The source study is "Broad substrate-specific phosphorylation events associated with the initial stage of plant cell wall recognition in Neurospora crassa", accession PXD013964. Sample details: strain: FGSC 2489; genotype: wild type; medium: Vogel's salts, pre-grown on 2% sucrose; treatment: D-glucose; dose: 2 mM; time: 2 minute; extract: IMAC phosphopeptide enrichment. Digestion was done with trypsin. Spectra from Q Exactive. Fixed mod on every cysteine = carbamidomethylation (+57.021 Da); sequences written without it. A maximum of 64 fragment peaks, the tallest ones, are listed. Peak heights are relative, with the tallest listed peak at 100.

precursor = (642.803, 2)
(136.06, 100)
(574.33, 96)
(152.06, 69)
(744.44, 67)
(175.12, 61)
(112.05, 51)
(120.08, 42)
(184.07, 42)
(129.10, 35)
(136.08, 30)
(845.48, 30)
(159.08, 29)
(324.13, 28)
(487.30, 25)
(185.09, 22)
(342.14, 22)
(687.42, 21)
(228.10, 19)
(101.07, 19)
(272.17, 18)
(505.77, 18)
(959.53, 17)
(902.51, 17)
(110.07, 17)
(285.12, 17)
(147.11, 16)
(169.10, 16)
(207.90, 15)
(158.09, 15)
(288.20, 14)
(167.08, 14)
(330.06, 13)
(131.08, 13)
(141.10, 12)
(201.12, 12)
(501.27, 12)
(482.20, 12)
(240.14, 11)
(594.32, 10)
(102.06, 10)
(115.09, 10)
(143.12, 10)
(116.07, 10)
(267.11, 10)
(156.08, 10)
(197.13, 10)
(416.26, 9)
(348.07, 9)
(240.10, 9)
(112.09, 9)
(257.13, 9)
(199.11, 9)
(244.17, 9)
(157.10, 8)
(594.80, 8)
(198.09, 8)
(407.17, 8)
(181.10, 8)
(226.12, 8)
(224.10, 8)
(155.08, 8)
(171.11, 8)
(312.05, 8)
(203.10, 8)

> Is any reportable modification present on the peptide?
Yes, report phosphorylation on S3.

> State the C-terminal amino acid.
The residue is arginine (R).

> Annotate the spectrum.
| m/z | ion |
|---|---|
| 175.12 | y1 |
| 288.20 | y2 |
| 416.26 | y3 |
| 487.30 | y4 |
| 574.33 | y5 |
| 687.42 | y6 |
| 744.44 | y7 |
| 845.48 | y8 |
| 902.51 | y9 |
| 959.53 | y10 |
| 159.08 | b2 |
| 158.09 | y1-NH3 |
| 228.10 | b3-H3PO4 |
| 285.12 | b4-H3PO4 |
| 342.14 | b5-H3PO4 |
| 131.08 | a2 |
| 101.07 | Imm-Q |
| 112.09 | Imm-R-NH3 |

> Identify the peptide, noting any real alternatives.
TGS[Phospho]GGTGISAQLR
Match confidence: fairly confident, 95%